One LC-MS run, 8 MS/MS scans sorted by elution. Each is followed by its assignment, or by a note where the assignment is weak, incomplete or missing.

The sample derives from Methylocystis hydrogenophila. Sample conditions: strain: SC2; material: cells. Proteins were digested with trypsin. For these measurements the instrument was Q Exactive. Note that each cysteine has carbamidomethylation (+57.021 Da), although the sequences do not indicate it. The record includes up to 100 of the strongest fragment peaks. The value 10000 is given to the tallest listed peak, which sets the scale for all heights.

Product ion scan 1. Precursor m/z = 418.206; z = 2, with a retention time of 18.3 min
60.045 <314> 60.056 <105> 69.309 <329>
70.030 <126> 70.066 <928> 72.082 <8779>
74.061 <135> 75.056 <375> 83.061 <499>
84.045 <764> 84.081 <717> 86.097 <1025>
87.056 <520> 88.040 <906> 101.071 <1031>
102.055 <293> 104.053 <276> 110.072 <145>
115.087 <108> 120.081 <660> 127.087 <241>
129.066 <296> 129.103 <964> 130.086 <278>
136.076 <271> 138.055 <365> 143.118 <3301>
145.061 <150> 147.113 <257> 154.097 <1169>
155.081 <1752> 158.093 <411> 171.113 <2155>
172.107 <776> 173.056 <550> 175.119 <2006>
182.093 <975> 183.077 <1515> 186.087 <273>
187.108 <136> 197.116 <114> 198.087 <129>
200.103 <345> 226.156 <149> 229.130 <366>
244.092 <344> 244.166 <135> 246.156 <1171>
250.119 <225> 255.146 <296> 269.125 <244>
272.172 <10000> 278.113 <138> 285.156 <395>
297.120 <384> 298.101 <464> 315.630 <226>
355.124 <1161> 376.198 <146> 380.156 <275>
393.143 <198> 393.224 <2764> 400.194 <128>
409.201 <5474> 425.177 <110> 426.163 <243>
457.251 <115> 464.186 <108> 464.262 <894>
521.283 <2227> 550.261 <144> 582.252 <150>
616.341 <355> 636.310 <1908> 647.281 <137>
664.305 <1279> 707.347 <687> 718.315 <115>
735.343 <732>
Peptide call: QADGAFAR, probability 99%
Explained peaks:
  84.05 imm. Q-NH3
  88.04 imm. D
  101.07 a1
  120.08 imm. F
  158.09 y1-NH3
  172.11 a2
  175.12 y1
  182.09 b2-H2O
  183.08 b2-NH3
  200.10 b2
  229.13 y2-NH3
  244.09 internal ADG
  246.16 y2
  297.12 b3-H2O
  298.10 b3-NH3
  355.12 b4-NH3
  376.20 y3-NH3
  393.22 y3
  409.20 precursor-H2O²⁺
  425.18 b5-H2O
  426.16 b5-NH3
  464.26 y4
  521.28 y5
  636.31 y6
  707.35 y7

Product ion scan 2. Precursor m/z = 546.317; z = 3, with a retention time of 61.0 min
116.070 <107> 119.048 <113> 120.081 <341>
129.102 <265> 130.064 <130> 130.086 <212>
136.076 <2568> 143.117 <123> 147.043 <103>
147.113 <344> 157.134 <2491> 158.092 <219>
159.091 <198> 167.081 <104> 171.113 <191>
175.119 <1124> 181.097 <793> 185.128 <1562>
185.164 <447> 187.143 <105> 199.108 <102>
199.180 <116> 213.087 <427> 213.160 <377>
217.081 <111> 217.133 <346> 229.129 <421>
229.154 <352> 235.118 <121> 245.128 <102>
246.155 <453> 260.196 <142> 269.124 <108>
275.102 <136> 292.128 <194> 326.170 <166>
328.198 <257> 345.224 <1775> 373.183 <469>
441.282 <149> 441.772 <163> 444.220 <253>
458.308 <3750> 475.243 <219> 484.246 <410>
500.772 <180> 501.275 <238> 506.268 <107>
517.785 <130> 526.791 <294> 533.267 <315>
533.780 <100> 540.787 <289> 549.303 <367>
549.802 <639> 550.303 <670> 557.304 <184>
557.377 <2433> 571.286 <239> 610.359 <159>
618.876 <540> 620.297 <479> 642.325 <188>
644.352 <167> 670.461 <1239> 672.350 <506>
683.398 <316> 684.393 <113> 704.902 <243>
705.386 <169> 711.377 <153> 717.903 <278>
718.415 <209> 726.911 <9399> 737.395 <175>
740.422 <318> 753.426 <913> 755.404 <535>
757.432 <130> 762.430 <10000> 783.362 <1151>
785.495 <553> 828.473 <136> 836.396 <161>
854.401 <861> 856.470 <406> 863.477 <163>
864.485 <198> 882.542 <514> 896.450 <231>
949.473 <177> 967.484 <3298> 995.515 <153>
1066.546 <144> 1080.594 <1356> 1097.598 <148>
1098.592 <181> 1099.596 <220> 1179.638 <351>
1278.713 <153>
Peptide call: unassigned

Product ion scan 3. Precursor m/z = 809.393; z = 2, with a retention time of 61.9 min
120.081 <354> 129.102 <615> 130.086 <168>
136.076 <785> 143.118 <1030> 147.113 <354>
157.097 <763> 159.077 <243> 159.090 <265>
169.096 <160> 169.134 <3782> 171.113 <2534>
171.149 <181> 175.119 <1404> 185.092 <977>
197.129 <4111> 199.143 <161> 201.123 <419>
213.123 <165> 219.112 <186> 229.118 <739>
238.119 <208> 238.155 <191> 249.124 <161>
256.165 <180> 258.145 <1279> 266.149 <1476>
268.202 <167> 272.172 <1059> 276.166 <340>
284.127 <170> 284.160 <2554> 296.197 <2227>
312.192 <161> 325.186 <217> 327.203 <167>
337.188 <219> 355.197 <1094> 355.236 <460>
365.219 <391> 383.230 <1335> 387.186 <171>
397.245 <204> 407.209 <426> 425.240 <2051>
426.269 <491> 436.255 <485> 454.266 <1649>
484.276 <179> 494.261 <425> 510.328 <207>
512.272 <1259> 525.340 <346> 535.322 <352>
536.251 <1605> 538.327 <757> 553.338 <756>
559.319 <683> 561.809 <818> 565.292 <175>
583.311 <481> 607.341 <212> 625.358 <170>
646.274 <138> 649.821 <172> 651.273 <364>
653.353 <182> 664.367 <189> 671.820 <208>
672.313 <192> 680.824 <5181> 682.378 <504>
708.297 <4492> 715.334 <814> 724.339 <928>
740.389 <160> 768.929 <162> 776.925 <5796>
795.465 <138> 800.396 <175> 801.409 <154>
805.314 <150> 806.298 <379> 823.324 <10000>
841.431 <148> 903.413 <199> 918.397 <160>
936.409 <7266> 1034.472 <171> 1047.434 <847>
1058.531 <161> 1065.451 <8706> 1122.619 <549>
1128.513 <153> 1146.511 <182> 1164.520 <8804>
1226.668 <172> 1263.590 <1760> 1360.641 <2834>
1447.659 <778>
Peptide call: no confident match

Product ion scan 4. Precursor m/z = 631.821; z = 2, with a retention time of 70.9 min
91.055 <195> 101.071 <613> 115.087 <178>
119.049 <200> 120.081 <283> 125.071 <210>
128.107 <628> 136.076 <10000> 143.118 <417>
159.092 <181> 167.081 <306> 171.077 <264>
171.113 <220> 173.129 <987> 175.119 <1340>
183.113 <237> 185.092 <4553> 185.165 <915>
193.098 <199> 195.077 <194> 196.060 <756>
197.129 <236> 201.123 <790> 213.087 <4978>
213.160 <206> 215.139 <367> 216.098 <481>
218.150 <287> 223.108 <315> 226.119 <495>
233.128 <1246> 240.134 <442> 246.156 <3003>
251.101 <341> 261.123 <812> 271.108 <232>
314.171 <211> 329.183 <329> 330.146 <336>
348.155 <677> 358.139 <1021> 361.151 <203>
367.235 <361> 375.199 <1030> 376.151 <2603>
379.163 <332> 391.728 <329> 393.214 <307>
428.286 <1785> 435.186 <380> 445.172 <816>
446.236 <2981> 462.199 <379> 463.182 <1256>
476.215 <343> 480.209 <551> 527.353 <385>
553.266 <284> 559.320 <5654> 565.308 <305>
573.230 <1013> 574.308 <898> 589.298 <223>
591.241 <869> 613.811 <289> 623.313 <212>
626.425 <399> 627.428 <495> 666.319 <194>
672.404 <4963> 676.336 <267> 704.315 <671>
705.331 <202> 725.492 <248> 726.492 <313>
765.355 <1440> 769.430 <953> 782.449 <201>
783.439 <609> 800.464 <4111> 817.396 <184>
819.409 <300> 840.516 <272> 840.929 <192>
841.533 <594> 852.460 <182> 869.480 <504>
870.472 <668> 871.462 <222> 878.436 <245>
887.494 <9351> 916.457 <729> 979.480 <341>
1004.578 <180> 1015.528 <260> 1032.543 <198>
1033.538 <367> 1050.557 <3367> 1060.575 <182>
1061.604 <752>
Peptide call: not identified

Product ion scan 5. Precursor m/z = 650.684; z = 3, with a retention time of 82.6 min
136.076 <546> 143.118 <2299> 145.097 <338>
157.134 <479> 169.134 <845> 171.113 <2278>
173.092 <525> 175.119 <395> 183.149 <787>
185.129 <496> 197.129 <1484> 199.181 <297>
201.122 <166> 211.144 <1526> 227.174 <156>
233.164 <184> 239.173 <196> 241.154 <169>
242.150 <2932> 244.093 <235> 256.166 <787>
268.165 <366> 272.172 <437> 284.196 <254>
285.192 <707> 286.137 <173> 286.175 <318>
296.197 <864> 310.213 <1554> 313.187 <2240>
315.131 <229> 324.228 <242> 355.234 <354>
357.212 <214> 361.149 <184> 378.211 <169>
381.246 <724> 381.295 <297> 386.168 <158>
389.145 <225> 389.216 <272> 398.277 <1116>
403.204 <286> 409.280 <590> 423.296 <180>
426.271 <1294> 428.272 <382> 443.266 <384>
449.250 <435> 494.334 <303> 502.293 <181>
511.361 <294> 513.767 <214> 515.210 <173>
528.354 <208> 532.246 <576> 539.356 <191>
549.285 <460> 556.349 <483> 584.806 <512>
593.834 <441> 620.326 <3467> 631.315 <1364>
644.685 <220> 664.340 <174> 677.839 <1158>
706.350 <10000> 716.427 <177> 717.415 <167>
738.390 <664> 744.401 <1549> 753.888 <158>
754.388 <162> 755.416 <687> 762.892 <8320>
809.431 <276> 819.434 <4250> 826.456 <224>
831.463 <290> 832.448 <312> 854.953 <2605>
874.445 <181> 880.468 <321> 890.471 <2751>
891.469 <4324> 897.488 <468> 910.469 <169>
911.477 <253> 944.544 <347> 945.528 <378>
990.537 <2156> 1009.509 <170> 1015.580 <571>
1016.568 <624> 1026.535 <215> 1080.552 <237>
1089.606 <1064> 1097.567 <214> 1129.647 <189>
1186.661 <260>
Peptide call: no peptide assigned
A peptide near this m/z would explain some peaks: LPVVFIVENNR/2 at m/z 650.37, with y1 175.12, b2 211.14, b3 310.21, y3 403.20, b4 409.28, y4 532.25, b5 556.35, y5 631.32, y6 744.40, y7 891.47, y8 990.54, y9 1089.61, y10 1186.66

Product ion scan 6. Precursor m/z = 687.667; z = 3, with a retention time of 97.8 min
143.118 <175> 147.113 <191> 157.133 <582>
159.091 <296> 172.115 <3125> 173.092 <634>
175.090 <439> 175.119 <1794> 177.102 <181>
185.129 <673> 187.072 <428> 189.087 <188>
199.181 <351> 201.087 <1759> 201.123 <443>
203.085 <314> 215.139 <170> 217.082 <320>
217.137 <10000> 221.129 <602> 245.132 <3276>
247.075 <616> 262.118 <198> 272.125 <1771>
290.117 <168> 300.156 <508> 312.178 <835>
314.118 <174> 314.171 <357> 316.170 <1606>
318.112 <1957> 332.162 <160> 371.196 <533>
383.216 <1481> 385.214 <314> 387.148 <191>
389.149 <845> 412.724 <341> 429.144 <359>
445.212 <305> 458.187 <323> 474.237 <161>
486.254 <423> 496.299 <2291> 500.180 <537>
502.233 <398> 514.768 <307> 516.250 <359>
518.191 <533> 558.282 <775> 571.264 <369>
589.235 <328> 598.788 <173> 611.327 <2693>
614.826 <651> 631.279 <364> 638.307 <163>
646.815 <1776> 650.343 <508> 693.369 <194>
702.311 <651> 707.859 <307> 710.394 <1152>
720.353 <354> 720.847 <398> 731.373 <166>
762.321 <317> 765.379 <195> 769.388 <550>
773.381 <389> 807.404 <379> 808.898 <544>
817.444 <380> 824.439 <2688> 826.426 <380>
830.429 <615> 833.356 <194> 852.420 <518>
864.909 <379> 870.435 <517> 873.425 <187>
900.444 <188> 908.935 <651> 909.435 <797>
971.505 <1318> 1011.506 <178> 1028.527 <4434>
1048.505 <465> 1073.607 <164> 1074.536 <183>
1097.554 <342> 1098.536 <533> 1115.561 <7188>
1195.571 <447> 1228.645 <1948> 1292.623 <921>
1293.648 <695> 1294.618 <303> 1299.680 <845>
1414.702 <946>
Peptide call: not identified

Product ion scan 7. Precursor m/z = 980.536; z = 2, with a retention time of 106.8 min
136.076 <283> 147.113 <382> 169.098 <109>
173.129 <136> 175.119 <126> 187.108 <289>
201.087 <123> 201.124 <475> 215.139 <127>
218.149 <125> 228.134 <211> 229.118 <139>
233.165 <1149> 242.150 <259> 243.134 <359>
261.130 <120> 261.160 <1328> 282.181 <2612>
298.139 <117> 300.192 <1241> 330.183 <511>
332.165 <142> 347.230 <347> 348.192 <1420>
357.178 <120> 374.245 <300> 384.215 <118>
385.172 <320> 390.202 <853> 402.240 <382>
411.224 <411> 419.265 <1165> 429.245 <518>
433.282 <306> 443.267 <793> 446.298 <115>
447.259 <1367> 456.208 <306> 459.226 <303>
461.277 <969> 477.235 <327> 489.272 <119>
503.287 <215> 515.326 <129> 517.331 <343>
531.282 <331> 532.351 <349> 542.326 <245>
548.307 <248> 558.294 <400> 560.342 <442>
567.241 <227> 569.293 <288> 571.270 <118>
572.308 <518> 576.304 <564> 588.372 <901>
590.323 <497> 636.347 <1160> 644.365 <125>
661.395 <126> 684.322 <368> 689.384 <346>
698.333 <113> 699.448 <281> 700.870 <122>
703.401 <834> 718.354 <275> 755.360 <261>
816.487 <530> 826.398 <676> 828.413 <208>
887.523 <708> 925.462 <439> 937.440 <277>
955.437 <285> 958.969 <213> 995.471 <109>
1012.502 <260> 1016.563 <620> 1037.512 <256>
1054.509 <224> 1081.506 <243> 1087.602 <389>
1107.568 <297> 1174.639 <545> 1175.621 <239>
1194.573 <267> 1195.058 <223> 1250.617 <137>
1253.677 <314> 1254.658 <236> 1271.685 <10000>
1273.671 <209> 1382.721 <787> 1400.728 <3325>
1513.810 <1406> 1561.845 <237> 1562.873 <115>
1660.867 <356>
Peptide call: no confident match

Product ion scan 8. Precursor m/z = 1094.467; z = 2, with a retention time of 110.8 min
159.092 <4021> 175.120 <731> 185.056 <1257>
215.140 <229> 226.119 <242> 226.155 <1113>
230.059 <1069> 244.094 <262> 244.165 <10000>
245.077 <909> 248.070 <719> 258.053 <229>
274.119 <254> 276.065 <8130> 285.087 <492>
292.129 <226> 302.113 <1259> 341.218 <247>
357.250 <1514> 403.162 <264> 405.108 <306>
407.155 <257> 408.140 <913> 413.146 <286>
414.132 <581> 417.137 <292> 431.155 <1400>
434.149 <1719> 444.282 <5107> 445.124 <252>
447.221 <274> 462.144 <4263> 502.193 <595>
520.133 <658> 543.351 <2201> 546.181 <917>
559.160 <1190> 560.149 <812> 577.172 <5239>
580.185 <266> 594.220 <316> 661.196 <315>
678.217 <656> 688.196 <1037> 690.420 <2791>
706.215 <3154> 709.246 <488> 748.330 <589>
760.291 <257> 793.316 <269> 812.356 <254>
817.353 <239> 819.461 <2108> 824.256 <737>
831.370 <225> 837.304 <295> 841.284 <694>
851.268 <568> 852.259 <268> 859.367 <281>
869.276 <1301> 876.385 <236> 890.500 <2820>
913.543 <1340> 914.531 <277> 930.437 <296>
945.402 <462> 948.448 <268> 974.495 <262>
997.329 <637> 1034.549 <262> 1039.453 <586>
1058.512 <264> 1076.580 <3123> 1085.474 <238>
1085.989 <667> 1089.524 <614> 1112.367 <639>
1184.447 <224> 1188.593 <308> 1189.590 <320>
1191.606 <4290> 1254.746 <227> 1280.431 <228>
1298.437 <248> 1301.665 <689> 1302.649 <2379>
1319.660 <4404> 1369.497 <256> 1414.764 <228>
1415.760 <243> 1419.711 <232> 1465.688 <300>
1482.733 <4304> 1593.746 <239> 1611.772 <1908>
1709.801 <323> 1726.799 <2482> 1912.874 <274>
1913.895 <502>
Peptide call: unassigned